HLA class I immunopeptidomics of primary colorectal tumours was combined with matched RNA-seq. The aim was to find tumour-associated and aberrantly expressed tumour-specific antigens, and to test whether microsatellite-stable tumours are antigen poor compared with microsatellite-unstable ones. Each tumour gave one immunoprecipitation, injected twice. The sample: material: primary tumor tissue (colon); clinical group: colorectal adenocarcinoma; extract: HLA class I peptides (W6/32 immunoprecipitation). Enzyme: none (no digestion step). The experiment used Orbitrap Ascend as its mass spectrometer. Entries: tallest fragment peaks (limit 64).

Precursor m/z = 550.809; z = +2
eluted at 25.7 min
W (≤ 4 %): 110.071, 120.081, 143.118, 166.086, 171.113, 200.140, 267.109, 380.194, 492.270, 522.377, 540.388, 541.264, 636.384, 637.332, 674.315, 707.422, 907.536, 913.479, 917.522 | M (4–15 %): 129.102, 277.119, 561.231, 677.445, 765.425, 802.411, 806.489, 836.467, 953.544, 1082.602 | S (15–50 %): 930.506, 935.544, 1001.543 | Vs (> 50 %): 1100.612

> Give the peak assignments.
110.07 imm H; 120.08 imm F; 143.12 a2; 166.09 y1; 171.11 b2; 200.14 int AK; 267.11 int HE; 277.12 y2-H2O; 380.19 int IHE; 492.27 y8-H2O++; 522.38 b5-H2O; 540.39 b5; 561.23 y4; 674.32 y5; 677.45 b6; 802.41 y6; 806.49 b7; 913.48 y7-NH3; 917.52 b8-H2O; 930.51 y7; 1001.54 y8; 1100.61 precursor

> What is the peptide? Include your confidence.
VAKKIHEEF [high, 99%]

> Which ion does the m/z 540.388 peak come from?
The peak at m/z 540.388 is the ion b5, which here means the first 5 residues (VAKKI), charge 1+.

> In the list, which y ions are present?
y1, y4, y5, y6, y7 and y8.

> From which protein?
Exosome complex exonuclease RRP44 (DIS3, Q9Y2L1), residues 674 to 682.

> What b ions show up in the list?
b2, b5, b6 and b7.